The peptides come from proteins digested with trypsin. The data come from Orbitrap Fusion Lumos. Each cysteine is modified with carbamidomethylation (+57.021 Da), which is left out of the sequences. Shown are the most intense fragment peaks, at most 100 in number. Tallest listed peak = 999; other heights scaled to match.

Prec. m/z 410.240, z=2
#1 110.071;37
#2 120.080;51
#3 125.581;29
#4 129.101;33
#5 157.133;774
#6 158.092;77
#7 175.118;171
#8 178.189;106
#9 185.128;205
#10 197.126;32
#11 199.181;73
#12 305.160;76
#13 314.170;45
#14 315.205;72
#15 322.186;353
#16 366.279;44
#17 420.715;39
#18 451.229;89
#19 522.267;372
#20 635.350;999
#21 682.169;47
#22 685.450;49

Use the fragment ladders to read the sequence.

The neutral mass calculated from the precursor m/z 410.240 and charge 2+ is 818.465 Da.

Stepping through the y ions from the C-terminus, beginning from water plus a proton (19.018):
y1 175.118: +156.100 = R
y2 322.186: +147.068 = F
y3 451.229: +129.043 = E
y4 522.267: +71.038 = A
y5 635.350: +113.083 = L/I
Step from the last y ion to MH+: 184.12 = a gap that may be A + L/I (this step gives no order)

Sequence with mass gaps: [gap 184.12]LAEFR. I and L are not distinguished.

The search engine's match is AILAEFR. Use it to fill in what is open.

AI weighs 184.121, for the gap of 184.12.
The peptide's calculated mass is 818.465 Da.

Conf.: highly likely
Runners-up: AIIAEFR: less likely
Peak assignments for the first candidate:
- immonium F, 120.080
- a2+, 157.133
- y1-NH3+, 158.092
- y1+, 175.118
- b2+, 185.128
- y2-NH3+, 305.160
- internal LAE, 314.170
- y2+, 322.186
- y3+, 451.229
- y4+, 522.267
- y5+, 635.350